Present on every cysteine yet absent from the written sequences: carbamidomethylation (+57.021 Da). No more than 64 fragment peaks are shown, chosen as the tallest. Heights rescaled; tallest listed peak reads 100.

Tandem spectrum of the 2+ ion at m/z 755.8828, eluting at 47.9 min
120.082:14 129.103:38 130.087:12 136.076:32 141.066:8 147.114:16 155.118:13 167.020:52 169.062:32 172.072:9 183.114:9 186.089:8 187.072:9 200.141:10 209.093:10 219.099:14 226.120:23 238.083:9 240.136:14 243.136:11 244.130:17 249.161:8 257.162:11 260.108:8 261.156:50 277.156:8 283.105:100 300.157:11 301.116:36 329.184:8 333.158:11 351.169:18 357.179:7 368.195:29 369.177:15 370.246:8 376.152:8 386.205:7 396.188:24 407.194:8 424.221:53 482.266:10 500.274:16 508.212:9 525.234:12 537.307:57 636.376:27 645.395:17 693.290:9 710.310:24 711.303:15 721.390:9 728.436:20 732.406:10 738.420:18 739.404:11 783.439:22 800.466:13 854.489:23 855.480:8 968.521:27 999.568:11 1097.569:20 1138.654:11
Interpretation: EGNLENAFVLYNK (0.99)
Modifications: none
Molecular formula: C68H103N17O22
Precursor error: +3.1 ppm
Matched intensity: 61%
Species: Homo sapiens
Observed mass: 1509.751 Da
Residues the ladder does not order: E1-G2
Ions assigned: {"120.082": "immonium F", "129.103": "y1-H2O", "130.087": "y1-NH3", "136.076": "immonium Y", "147.114": "y1", "169.062": "b2-H2O", "172.072": "int(GN)", "186.089": "int(NA)", "187.072": "b2", "243.136": "int(LE)", "244.130": "y2-NH3", "249.161": "int(LY-CO)", "261.156": "y2", "277.156": "int(LY)", "283.105": "b3-H2O", "301.116": "b3", "333.158": "int(NAF)", "357.179": "int(NLE)", "396.188": "b4-H2O", "407.194": "y3-NH3", "424.221": "y3", "525.234": "b5-H2O", "537.307": "y4", "636.376": "y5", "710.310": "b7-H2O", "711.303": "b7-NH3", "783.439": "y6", "854.489": "y7", "968.521": "y8", "1097.569": "y9"}

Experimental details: Derived from Homo sapiens. Tandem mass spectra were obtained by HCD.